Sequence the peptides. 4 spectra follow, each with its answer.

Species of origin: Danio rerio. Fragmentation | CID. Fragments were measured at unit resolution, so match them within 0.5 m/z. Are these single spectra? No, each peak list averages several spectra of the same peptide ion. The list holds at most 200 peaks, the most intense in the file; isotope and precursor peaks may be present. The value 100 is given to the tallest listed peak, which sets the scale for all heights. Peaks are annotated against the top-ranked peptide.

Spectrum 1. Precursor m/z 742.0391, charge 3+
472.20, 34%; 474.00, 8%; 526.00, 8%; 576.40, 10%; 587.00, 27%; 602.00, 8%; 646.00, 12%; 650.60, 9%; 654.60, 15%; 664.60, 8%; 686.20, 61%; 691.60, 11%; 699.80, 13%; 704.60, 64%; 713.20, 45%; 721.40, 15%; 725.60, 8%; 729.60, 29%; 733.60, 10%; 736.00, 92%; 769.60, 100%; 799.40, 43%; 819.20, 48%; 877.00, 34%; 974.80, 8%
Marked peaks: 472.20 (y4); 686.20 (y6); 799.40 (y7); 526.00 (b9++); 713.20 (b13++); 769.60 (b14++); 819.20 (b15++); 877.00 (b16++); 974.80 (b18++); 650.60 (b18+++); 654.60 (b12-H2O++); 587.00 (y5 or y11++); 704.60 (y19+++ or b13-H2O++); 736.00 (precursor-H2O+++)
Top hit: LVNSHSM[+15.9949]HETSSVLVDPVTR (highly likely, 90%)

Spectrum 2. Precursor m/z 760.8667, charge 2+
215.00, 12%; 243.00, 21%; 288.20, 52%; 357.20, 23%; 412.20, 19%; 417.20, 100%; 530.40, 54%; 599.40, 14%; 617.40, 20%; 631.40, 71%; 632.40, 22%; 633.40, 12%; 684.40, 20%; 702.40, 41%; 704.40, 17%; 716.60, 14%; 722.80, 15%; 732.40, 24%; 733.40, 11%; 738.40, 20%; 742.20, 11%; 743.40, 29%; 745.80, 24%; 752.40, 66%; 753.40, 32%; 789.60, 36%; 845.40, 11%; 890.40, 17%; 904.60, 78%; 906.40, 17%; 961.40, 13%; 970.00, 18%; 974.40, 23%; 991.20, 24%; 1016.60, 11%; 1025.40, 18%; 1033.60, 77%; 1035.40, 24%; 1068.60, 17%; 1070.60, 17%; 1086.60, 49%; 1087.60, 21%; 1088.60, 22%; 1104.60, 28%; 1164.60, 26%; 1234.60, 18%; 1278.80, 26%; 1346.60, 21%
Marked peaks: 288.20 (y2); 417.20 (y3); 530.40 (y4); 631.40 (y5); 702.40 (y6); 789.60 (y7); 904.60 (y8); 1033.60 (y9); 1164.60 (y10); 1278.80 (y11); 243.00 (b2); 357.20 (b3); 617.40 (b5); 732.40 (b6); 890.40 (b8); 991.20 (b9); 1104.60 (b10); 1346.60 (b12); 684.40 (y6-H2O); 1016.60 (y9-NH3); 599.40 (b5-H2O); 974.40 (b9-NH3); 1086.60 (b10-H2O); 215.00 (a2); 704.40 (y12++ or a6); 632.40 (y5 isotope); 733.40 (b6 isotope); 1087.60 (b10-H2O isotope)
Top hit: IENMEDSATIEIR (almost certain, 99%)

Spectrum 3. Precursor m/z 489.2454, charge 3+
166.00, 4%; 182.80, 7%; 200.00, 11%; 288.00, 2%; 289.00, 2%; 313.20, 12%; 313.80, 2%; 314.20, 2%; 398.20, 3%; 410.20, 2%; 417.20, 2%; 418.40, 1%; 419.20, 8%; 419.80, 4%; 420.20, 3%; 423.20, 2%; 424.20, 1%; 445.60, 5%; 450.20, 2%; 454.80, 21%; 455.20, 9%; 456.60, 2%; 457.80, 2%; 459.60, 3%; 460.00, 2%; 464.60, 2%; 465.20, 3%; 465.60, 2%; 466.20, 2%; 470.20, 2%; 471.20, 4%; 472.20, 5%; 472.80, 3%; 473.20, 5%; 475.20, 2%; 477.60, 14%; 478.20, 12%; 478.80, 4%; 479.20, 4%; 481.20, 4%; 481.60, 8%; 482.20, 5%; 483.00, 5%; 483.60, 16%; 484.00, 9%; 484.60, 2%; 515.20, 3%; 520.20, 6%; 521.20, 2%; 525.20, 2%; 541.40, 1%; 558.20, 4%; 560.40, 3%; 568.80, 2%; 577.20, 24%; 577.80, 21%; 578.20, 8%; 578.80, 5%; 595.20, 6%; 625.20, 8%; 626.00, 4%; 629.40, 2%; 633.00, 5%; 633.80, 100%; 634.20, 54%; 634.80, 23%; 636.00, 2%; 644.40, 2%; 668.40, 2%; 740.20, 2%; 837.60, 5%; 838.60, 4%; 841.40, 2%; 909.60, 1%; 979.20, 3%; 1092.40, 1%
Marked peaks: 288.00 (y2); 417.20 (y3); 419.20 (y7++); 454.80 (y8++); 520.20 (y9++); 577.20 (y10++); 633.80 (y11++); 200.00 (b2); 313.20 (b3); 558.20 (b5); 629.40 (b6); 841.40 (b8); 525.20 (b10++); 483.60 (precursor-H2O+++)
Top hit: AQINMAPDAHEIR (almost certain, 99%)

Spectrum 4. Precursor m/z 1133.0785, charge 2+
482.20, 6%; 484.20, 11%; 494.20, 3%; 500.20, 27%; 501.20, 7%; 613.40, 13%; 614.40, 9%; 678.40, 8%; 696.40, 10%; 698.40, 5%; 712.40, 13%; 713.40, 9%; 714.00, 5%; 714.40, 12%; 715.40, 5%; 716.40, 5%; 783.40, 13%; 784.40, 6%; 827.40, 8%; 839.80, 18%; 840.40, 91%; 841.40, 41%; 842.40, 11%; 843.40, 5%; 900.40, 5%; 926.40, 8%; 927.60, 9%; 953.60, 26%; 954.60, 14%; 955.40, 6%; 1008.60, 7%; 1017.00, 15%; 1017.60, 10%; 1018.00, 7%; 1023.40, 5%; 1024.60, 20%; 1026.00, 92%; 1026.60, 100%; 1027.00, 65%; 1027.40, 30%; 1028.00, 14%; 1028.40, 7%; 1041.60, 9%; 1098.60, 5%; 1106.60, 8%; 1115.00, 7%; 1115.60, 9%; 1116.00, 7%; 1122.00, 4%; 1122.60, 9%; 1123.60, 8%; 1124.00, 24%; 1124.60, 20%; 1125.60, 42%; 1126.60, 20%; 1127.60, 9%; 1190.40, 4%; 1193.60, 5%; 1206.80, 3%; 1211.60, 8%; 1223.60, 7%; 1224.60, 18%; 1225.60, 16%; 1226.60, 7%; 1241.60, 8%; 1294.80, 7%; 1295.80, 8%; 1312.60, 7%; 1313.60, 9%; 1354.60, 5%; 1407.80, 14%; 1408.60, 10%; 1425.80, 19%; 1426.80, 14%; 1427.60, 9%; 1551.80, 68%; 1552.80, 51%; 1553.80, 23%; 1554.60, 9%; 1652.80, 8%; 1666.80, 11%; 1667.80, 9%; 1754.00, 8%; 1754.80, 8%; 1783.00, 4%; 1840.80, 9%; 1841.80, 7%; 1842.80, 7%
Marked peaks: 484.20 (y4); 712.40 (y6); 783.40 (y7); 840.40 (y8); 953.60 (y9); 1024.60 (y10); 1125.60 (y11); 1224.60 (y12); 1551.80 (y15); 1666.80 (y16); 1840.80 (y18); 1026.00 (y20++); 714.40 (b7); 1041.60 (b10); 1241.60 (b12); 1312.60 (b13); 1425.80 (b14); 1652.80 (b17); 1206.80 (y12-H2O); 1017.00 (y20-H2O++); 494.20 (b5-H2O); 696.40 (b7-H2O); 1023.40 (b10-H2O); 1122.60 (b11-H2O); 1223.60 (b12-H2O); 1294.80 (b13-H2O); 1407.80 (b14-H2O); 1124.00 (precursor-H2O++); 715.40 (b7 isotope); 784.40 (y7 isotope); 841.40 (y8 isotope); 954.60 (y9 isotope); 1123.60 (b11-H2O isotope); 1126.60 (y11 isotope); 1225.60 (y12 isotope); 1426.80 (b14 isotope); 1552.80 (y15 isotope); 1667.80 (y16 isotope); 1841.80 (y18 isotope)
Top hit: LTPLSSDPTEVTAIGAVESSYK (almost certain, 99%)